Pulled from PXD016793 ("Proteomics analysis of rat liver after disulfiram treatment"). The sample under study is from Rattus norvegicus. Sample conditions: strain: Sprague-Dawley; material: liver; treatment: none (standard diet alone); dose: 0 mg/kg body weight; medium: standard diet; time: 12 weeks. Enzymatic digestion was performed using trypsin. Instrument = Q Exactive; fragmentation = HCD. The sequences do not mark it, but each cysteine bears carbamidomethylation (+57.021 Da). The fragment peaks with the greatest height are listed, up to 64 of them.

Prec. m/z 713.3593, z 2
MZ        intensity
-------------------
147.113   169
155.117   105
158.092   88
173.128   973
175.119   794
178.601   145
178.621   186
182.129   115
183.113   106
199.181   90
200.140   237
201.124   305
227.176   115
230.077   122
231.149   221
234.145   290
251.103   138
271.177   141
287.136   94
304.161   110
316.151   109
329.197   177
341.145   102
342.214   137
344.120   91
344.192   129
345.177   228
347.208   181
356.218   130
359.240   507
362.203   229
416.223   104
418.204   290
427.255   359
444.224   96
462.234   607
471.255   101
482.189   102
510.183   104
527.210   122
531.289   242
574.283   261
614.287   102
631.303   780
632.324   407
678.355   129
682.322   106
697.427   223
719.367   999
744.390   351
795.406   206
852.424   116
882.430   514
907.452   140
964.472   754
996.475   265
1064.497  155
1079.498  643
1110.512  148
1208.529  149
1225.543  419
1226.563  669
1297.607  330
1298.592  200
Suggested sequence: KAFN[Deamidated]GYLGPDQSK (prob. 90%)
Precursor error: +7.3 ppm | Cleavages seen: 11 of 12 | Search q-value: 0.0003 | Protein match: S-formylglutathione hydrolase (Esd, B0BNE5) | Measured neutral mass: 1424.704 Da
Peak assignments: 147.113 -> y1, 234.145 -> y2, 362.203 -> y3, 574.283 -> y5, 631.303 -> y6, 744.390 -> y7, 907.452 -> y8, 964.472 -> y9, 1079.498 -> y10, 1226.563 -> y11, 1297.607 -> y12, 200.140 -> b2, 347.208 -> b3, 462.234 -> b4, 682.322 -> b6, 795.406 -> b7, 852.424 -> b8, 1064.497 -> b10, 344.192 -> y3-H2O, 345.177 -> y3-NH3, 182.129 -> b2-H2O, 183.113 -> b2-NH3, 329.197 -> b3-H2O, 444.224 -> b4-H2O, 418.204 -> b8-NH3^2+, 341.145 -> internal PDQ